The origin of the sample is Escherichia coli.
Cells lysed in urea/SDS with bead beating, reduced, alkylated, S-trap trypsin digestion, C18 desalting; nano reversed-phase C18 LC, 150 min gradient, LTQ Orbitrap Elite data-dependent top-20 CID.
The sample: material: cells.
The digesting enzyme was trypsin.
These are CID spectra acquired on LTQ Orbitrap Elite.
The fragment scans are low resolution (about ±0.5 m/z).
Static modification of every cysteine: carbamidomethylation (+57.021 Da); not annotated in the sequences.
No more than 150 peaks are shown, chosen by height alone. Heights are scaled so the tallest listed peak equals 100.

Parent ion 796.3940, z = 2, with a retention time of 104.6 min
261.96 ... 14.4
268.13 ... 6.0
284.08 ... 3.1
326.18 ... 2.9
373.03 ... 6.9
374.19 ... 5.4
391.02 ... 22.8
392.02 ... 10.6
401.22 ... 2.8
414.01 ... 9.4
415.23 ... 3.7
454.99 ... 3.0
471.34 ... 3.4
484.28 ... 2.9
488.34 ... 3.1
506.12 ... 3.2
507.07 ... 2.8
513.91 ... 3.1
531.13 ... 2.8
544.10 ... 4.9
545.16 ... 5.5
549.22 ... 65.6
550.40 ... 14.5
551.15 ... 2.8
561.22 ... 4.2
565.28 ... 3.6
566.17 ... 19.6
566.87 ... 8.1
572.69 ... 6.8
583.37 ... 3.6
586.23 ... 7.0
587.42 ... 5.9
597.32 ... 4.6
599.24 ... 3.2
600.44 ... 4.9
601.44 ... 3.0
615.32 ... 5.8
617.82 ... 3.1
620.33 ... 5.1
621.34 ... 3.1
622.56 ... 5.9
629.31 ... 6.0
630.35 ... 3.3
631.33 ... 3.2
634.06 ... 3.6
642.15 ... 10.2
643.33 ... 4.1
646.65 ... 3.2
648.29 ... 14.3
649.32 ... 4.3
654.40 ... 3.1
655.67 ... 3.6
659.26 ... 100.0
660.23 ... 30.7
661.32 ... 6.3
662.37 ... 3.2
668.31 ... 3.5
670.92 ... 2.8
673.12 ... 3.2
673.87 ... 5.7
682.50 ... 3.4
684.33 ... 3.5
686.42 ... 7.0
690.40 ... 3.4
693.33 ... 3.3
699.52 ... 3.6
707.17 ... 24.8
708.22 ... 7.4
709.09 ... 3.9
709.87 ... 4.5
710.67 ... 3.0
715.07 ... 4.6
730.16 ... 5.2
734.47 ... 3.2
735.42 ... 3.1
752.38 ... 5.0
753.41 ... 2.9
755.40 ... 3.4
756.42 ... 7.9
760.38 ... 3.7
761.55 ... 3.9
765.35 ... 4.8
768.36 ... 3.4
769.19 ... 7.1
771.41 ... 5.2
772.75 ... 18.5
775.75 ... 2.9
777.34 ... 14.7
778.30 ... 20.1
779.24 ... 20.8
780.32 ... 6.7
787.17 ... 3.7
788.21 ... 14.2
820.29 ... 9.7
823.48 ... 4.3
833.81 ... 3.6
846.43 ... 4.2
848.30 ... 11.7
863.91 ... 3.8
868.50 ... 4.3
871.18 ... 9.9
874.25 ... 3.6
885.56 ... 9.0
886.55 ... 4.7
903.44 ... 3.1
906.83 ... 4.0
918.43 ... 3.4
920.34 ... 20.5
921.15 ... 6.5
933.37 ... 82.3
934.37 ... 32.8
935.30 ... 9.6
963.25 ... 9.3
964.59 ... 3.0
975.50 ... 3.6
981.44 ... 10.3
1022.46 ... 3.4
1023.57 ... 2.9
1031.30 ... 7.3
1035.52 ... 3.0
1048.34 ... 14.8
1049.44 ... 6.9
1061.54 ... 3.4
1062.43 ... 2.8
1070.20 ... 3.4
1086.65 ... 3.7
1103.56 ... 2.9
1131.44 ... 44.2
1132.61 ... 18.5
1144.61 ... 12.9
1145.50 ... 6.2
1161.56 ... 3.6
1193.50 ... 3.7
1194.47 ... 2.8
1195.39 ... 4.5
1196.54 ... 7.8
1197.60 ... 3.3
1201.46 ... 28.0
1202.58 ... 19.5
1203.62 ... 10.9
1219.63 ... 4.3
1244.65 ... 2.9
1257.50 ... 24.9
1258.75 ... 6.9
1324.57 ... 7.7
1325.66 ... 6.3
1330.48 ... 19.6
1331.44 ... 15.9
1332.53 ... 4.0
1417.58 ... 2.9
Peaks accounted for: 261.96 y2, 373.03 y3-H2O, 391.02 y3, 414.01 b3-NH3, 506.12 y4, 544.10 b4, 642.15 b5-NH3, 643.33 b5-NH3 M+1, 659.26 b5, 660.23 b5 M+1, 707.17 y6, 708.22 y6 M+1, 820.29 y7, 933.37 y8, 934.37 y8 M+1, 1031.30 y9-NH3, 1048.34 y9, 1049.44 y9 M+1, 1161.56 y10, 1201.46 b10, 1202.58 b10 M+1, 1324.57 y11, 1325.66 y11 M+1, 1330.48 b11, 1331.44 b11 M+1, 1417.58 b12
Candidates:
  (-17.03)-QRYLDLISNDESR [confident]
Modifications: cyclisation to pyroglutamate on the N-terminus
Backbone bonds with an ion: 10 of 12
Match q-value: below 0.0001
Neutral mass: 1590.773 Da